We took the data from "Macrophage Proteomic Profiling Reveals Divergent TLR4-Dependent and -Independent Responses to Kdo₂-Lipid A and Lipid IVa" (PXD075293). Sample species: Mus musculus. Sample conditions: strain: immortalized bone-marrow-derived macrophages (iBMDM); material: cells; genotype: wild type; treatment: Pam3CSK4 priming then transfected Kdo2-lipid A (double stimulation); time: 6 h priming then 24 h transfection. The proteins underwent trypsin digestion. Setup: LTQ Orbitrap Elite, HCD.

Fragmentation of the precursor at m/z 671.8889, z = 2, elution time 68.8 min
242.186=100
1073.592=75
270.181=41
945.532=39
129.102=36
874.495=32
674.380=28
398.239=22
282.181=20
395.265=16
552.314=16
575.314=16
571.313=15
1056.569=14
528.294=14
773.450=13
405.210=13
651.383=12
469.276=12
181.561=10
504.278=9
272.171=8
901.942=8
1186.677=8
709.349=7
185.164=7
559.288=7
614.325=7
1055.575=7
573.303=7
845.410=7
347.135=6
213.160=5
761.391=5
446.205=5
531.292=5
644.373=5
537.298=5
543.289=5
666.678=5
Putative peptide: [+57.0215]-VLQATVVAVGSGGK
Match probability: 65%
Assigned peaks: y5 at 405.210; y6 at 504.278; y7 at 575.314; y8 at 674.380; y9 at 773.450; y10 at 874.495; y11 at 945.532; y12 at 1073.592; y12^2 at 537.298; y13 at 1186.677; b2 at 270.181; b3 at 398.239; b4 at 469.276; y12-H2O at 1055.575; y12-NH3 at 1056.569; y12-H2O^2 at 528.294; b5-H2O at 552.314; b6-H2O at 651.383; a1 at 129.102; a2 at 242.186